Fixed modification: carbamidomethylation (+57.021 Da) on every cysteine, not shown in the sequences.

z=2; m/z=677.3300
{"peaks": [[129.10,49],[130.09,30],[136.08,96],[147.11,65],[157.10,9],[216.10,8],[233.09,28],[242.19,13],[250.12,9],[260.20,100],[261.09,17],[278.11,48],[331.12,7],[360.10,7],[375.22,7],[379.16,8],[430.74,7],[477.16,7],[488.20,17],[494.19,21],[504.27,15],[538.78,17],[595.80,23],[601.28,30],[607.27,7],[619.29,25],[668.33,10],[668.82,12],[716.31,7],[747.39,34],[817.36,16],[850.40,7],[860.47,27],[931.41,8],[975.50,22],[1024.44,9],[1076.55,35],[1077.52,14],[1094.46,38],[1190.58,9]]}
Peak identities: [(260.20, "y2"), (136.08, "Y immonium"), (147.11, "y1"), (129.10, "y1-H2O"), (278.11, "b2"), (1094.46, "b9"), (1076.55, "y9"), (747.39, "y6"), (130.09, "y1-NH3"), (601.28, "y5-H2O"), (860.47, "y7"), (619.29, "y5"), (595.80, "y10²⁺"), (975.50, "y8"), (494.19, "b4"), (538.78, "y9²⁺"), (488.20, "internal KDED"), (261.09, "b2-NH3"), (504.27, "y4"), (242.19, "y2-H2O"), (668.82, "prec-NH3²⁺"), (668.33, "prec-H2O²⁺"), (250.12, "a2"), (1190.58, "y10"), (216.10, "internal NT"), (379.16, "b3"), (477.16, "b4-NH3"), (375.22, "y3"), (850.40, "b7"), (331.12, "internal NTD"), (607.27, "b5"), (360.10, "internal DED"), (430.74, "y7²⁺")]
Ranking:
1. YNTDIKDEDIK (almost certain)
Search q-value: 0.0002; From protein: Deoxyribose-phosphate aldolase (deoC, D8DXN3); Location: 38-48; Taxon: Segatella baroniae; Precursor neutral mass: 1352.645 Da; Stretches of unproven order: none

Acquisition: Taxon: Segatella baroniae B14. Sample conditions: strain: B14; material: cells; medium: M2-B. Peptides were produced with trypsin as the protease. Instrument used: Q Exactive HF. Fragmentation used: HCD.